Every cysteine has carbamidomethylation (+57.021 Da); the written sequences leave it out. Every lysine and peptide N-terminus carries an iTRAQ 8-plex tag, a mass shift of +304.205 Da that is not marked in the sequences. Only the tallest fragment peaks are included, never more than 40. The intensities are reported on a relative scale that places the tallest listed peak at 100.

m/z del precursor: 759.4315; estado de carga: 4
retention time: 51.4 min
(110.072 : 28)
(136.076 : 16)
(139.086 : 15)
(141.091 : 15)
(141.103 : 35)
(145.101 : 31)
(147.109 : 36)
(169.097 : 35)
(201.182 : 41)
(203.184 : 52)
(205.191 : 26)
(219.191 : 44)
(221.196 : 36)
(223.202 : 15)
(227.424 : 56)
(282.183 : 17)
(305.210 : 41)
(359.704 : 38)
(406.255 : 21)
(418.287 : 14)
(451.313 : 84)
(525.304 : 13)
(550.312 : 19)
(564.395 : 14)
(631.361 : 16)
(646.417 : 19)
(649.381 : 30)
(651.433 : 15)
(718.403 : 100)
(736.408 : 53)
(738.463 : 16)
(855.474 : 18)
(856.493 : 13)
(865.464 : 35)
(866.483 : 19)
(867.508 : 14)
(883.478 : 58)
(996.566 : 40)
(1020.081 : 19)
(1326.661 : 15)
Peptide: TGSVSFLPALKEEAEESSLK - 99%
Modified residues: only the fixed ones
Molecular formula: C114[13C]21H224N31[15N]3O43
Monoisotopic mass: 3033.7002 Da
Matched intensity: 53%
Bond coverage: 12 of 19
From protein: Nesprin-2 (SYNE2, A0A452F2C5)
Protein's organism: Capra hircus
Neutral mass: 3033.697 Da
Marked peaks: 451.313 -> y1 | 564.395 -> y2 | 651.433 -> y3 | 738.463 -> y4 | 867.508 -> y5 | 406.255 -> b1 | 550.312 -> b3 | 649.381 -> b4 | 736.408 -> b5 | 883.478 -> b6 | 996.566 -> b7 | 1020.081 -> b14 2+ | 631.361 -> b4-H2O | 718.403 -> b5-H2O | 865.464 -> b6-H2O | 141.103 -> internal PA-CO | 169.097 -> internal PA | 305.210 -> intact tag

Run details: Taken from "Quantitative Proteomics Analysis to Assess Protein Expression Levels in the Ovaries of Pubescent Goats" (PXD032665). Sample source (organism): Capra hircus. Experimental condition: strain: Anhui white goat; material: ovary; itraq mix: prepubertal and pubertal ovaries. The protease here was trypsin. Instrument for these spectra: Q Exactive HF.